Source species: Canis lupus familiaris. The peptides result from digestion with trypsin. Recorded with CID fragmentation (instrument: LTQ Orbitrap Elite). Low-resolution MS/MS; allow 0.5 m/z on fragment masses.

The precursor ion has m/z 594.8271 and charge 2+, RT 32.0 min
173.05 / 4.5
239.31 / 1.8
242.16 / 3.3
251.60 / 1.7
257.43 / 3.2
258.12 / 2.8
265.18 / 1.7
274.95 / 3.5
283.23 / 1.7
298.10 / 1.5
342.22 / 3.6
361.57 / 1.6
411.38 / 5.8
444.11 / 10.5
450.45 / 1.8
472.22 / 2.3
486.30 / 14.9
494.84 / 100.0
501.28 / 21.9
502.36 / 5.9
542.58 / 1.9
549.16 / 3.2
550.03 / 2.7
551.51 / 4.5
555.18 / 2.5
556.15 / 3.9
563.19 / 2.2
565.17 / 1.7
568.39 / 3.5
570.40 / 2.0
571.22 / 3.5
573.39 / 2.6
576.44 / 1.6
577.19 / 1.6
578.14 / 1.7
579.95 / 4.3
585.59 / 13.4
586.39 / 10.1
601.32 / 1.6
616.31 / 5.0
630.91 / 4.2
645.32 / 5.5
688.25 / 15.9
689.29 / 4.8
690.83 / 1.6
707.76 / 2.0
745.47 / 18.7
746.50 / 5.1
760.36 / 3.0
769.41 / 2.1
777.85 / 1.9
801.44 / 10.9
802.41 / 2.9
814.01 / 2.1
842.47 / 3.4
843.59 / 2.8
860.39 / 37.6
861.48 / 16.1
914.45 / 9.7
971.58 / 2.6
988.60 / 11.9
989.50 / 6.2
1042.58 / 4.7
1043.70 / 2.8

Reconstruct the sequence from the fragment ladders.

At charge 2+, a precursor m/z of 594.8271 gives a neutral mass of 1187.640 Da.

Stepping through the y ions from the C-terminus, beginning from water plus a proton (19.018):
y2 274.95: +255.93 = maybe K/Q + K/Q
y4 501.28: +226.33 = a mass that would fit E + P, or L/I + L/I
y5 616.31: +115.03 = D
y6 745.47: +129.16 = E
y7 860.39: +114.92 = D
y8 988.60: +128.21 = K/Q
Difference between MH+ and the last y ion: 200.05 = a mass that would fit A + E, or L/I + S, or T + V

The b series is read from the N-terminus and starts from a proton (1.007):
b? 444.11: +443.10 = a stretch of undetermined residues
b? 573.39: +129.28 = E
b? 688.25: +114.86 = D
b? 801.44: +113.19 = L/I
b? 914.45: +113.01 = L/I
b? 1042.58: +128.13 = K/Q
From the final b ion to the whole peptide (MH+ minus water): 128.06 = K/Q

Partial sequence: [gap 200.05](K/Q)DEDLL(K/Q)(K/Q). Leu and Ile weigh the same, so both are written L.

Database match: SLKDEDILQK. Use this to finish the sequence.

200.05 Da is SL, whose residues add up to 200.116.
Calculated mass 1187.640 Da; observed 1187.640 Da.

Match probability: 0.99
Peaks accounted for:
173.05	a2
258.12	y2-NH3
274.95	y2
444.11	b4
494.84	y8²⁺
501.28	y4
502.36	y4+i
551.51	y9²⁺
555.18	b5-H2O
556.15	b5-NH3
573.39	b5
585.59	parent-H2O²⁺
616.31	y5
688.25	b6
689.29	b6+i
745.47	y6
746.50	y6+i
801.44	b7
802.41	b7+i
842.47	y7-H2O
860.39	y7
861.48	y7+i
914.45	b8
971.58	y8-NH3
988.60	y8
989.50	y8+i
1042.58	b9
1043.70	b9+i